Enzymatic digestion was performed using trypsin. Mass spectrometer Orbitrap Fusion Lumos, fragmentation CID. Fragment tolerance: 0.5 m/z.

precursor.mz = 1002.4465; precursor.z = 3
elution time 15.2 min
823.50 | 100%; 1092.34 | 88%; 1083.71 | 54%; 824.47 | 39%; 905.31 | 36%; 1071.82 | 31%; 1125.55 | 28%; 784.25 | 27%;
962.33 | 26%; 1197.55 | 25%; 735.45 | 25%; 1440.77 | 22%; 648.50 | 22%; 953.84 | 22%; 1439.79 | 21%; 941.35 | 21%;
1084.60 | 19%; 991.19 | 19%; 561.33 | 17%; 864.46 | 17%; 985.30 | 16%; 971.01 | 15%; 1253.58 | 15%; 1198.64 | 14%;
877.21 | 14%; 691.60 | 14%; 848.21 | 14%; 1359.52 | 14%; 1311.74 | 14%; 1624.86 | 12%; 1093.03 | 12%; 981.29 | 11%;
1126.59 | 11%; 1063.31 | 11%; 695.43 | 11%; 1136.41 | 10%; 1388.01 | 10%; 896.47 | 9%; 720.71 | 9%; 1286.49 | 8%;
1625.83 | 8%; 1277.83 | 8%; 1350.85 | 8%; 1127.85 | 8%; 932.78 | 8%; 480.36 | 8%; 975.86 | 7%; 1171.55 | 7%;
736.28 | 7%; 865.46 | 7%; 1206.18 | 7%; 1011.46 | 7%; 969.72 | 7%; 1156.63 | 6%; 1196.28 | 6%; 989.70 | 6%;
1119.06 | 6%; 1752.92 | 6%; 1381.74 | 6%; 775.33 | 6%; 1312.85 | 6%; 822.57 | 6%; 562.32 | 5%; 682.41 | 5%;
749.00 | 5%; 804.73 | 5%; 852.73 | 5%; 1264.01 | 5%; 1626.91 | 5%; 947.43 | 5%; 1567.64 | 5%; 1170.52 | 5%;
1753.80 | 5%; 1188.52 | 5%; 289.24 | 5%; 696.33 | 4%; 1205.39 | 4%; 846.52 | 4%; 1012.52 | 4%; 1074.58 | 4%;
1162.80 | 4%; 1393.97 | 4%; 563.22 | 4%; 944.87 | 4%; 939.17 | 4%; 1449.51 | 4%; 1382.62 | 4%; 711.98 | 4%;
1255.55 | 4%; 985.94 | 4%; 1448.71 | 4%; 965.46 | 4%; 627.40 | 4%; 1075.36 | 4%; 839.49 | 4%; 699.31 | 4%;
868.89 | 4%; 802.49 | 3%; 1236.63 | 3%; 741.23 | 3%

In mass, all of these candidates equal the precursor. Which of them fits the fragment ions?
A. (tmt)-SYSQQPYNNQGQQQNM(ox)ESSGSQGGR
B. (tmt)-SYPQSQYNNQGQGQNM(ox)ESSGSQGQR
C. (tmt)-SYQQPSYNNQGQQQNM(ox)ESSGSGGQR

A, peptide (tmt)-SYSQQPYNNQGQQQNM(ox)ESSGSQGGR.

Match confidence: high
Peak labels: 480.36 (b2), 561.33 (y6), 562.32 (y6 13C), 627.40 (y12(2+)), 648.50 (y7), 682.41 (y13-H2O(2+)), 691.60 (y13(2+)), 695.43 (b4), 696.33 (b4 13C), 735.45 (y8), 736.28 (y8 13C), 784.25 (y15(2+)), 823.50 (b5), 824.47 (b5 13C), 846.52 (y9-H2O), 848.21 (y16(2+)), 864.46 (y9), 865.46 (y9 13C), 877.21 (b13(2+)), 905.31 (y17(2+)), 941.35 (b14(2+)), 962.33 (y18(2+)), 1011.46 (y10), 1012.52 (y10 13C), 1071.82 (b16(2+)), 1083.71 (b7), 1084.60 (b7 13C), 1092.34 (y20(2+)), 1125.55 (y11), 1126.59 (y11 13C), 1136.41 (b17(2+)), 1197.55 (b8), 1198.64 (b8 13C), 1253.58 (y12), 1311.74 (b9), 1312.85 (b9 13C), 1359.52 (b22(2+)), 1381.74 (y13), 1382.62 (y13 13C), 1388.01 (b23(2+)), 1439.79 (b10), 1440.77 (b10 13C), 1624.86 (b12), 1625.83 (b12 13C), 1752.92 (b13), 1753.80 (b13 13C)